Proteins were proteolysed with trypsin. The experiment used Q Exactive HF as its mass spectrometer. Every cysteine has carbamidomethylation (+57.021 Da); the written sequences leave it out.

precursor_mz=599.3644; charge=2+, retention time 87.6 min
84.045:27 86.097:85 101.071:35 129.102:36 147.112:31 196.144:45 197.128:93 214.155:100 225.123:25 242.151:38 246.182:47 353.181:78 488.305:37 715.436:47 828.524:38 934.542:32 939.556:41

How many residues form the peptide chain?
Its length is 10 residues.

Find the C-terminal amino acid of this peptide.
K (lysine).

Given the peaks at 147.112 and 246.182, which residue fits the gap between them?
gap=99.070; residue=valine (V); residue mass=99.068

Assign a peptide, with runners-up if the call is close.
1. QIQLNILEVK [0.99]

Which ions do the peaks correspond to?
147.112 y1, 246.182 y2, 488.305 y4, 715.436 y6, 828.524 y7, 242.151 b2, 129.102 y1-H2O, 939.556 y8-NH3, 225.123 b2-NH3, 353.181 b3-NH3, 934.542 b8-H2O, 101.071 a1, 214.155 a2, 84.045 imm(E-H2O), 86.097 imm(L/I)